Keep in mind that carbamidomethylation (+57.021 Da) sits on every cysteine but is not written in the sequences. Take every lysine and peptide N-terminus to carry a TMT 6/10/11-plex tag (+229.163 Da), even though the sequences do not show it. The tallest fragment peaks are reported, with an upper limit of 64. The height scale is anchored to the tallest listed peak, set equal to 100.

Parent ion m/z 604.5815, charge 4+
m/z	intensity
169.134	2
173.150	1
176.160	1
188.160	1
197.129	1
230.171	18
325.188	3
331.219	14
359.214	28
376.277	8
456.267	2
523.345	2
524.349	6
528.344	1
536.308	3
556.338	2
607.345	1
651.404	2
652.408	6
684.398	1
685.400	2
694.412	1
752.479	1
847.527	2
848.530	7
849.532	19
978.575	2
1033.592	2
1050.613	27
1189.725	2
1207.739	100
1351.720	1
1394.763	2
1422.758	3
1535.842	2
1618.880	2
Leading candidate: ETHSVDRLPSALTATACK, high
Formula: C97[13C]8H177N27[15N]2O33S | Monoisotopic mass: 2414.2993 Da | Precursor mass error: -1.0 ppm | Explained intensity: 29% | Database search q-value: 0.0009 | Neutral mass: 2414.297 Da
Interpreted peaks:
mz,ion
376.277,y1
536.308,y2
607.345,y3
359.214,b1
1351.720,b10
1422.758,b11
1535.842,b12
1618.880,b13-18
331.219,a1
1394.763,a11
230.171,cleaved tag

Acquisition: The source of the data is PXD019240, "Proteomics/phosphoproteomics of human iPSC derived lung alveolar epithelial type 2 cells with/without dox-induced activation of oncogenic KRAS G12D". The sample comes from Homo sapiens. Sample conditions: strain: iPSC line with NKX2-1 GFP and SFTPC tdTomato reporters; material: iPSC-derived alveolar epithelial type 2 cells; genotype: doxycycline-inducible KRAS G12D in AAVS1; extract: whole proteome; tmt mix: doxycycline vs vehicle. Enzymatic digestion was performed using trypsin. These spectra were measured on Q Exactive HF-X. Charge deconvolution was applied to those fragments whose charge was readable.